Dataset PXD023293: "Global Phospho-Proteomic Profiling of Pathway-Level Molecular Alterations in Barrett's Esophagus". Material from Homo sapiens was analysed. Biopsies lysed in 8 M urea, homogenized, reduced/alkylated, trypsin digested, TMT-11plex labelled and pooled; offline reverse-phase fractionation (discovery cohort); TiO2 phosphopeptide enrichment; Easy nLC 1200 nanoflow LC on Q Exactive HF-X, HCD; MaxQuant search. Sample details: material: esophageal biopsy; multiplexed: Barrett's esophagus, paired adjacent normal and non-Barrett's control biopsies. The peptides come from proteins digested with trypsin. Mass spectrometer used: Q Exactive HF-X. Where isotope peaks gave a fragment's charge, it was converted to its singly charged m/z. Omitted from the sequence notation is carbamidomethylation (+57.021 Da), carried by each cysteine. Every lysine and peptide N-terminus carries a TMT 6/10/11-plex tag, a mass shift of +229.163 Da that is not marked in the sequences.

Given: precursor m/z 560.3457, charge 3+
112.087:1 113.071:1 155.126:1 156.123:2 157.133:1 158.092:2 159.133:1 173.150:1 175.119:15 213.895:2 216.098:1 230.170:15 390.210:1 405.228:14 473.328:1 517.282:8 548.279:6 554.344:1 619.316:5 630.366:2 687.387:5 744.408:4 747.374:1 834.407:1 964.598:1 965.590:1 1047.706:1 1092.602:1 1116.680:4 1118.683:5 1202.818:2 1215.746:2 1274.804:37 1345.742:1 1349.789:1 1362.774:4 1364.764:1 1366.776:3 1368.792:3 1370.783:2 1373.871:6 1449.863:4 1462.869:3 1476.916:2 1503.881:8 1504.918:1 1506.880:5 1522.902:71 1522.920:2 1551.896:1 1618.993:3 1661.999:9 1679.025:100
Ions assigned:
m/z 175.12: y1 +R
m/z 405.23: y3 +VM
m/z 1092.60: y7
m/z 1274.80: b5
m/z 1373.87: b6 +V
m/z 1504.92: b7 +M
m/z 158.09: y1-NH3
m/z 1476.92: a7
m/z 554.34: p-H2O+++
m/z 1679.03: p
m/z 112.09: Imm-R-NH3
m/z 230.17: tag ion
Peptide call: KKQSDVMR
Confidence: very likely, 95%
Modifications: only the fixed ones; Molecular formula: C64[13C]12H134N17[15N]3O19S; Calculated mass: 1678.0168 Da; Mass error: -0.9 ppm; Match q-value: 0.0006; Precursor neutral mass: 1678.015 Da; Residues whose order the peaks leave open: K2-D5